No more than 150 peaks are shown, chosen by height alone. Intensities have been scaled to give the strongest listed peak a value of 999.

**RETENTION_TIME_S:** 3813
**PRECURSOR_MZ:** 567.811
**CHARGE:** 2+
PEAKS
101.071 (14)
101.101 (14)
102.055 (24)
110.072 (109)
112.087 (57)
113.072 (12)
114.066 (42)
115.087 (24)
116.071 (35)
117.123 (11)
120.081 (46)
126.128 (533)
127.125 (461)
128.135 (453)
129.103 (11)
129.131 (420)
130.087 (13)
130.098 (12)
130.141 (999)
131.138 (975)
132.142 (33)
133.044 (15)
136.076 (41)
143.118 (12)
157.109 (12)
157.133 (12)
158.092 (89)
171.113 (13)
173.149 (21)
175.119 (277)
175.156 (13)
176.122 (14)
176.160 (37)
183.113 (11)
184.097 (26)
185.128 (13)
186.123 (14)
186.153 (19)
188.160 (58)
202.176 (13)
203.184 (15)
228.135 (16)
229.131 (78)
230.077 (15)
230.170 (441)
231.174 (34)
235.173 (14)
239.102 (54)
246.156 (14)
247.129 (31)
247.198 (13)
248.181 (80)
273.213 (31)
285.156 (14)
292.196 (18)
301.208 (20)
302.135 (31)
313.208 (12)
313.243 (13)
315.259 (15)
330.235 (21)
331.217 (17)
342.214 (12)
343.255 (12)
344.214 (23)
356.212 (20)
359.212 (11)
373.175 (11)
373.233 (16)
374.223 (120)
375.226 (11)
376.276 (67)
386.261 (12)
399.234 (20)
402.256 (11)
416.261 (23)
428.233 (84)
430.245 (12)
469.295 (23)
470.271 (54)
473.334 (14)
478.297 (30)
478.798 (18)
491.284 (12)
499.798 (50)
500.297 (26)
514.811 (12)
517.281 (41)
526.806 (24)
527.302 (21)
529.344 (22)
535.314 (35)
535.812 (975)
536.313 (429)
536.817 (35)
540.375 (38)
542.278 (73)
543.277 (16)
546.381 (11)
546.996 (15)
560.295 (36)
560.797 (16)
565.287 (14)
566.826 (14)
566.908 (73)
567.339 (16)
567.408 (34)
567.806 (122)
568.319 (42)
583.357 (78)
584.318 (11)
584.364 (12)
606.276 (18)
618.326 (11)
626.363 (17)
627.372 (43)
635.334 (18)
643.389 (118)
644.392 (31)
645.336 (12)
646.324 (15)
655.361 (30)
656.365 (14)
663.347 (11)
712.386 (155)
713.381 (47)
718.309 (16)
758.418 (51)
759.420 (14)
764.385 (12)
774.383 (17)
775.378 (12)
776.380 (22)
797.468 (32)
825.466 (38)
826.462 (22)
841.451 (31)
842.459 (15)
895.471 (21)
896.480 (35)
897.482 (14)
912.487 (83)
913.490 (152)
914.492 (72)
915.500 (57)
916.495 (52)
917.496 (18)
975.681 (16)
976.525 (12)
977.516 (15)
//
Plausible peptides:
* [TMT6plex]-M[Oxidation]DNLGLAR 99%
Modifications: a TMT 6/10/11-plex tag on the N-terminus and oxidation on M1; Molecular formula: C44[13C]4H84N13[15N]O15S; Calculated monoisotopic mass: 1133.6066 Da; Explained intensity: 70%; Bonds covered: 7 of 7; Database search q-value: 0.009; Protein match: Complement C3 (C3, A0A8C0NYP3); Precursor neutral mass: 1133.607 Da; Residues the ladder does not order: none
Fragment matches: y1 = 175.119, y2 = 246.156, y4 = 416.261, y5 = 529.344, y6 = 643.389, y7 = 758.418, b3 = 606.276, b5 = 776.380, y1-H2O = 157.109, y1-NH3 = 158.092, y2-NH3 = 229.131, y3-NH3 = 342.214, y4-NH3 = 399.234, y6-NH3 = 626.363, b2-CH4SO = 428.233, b3-CH4SO = 542.278, b4-CH4SO = 655.361, b5-CH4SO = 712.386, b6-CH4SO = 825.466, p-CH4SO^2 = 535.812, p^2 = 567.806, immonium R-NH3 = 112.087, intact tag = 230.170, reporter ion = 126.128, reporter ion = 127.125, reporter ion = 128.135, reporter ion = 129.131, reporter ion = 130.141, reporter ion = 131.138, reporter ion M+1 = 132.142, y1 M+1 = 176.122, intact tag M+1 = 231.174, p-CH4SO^2 M+1 = 536.313, p-CH4SO^2 M+2 = 536.817, b3-CH4SO M+1 = 543.277, y6 M+1 = 644.392, b4-CH4SO M+1 = 656.365, y7 M+1 = 759.420, b6-CH4SO M+1 = 826.462

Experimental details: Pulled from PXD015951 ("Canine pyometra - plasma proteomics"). Organism: Canis lupus familiaris. Conditions of this sample: material: blood plasma. The proteins were cleaved with trypsin. Note that the instrument was Q Exactive Plus.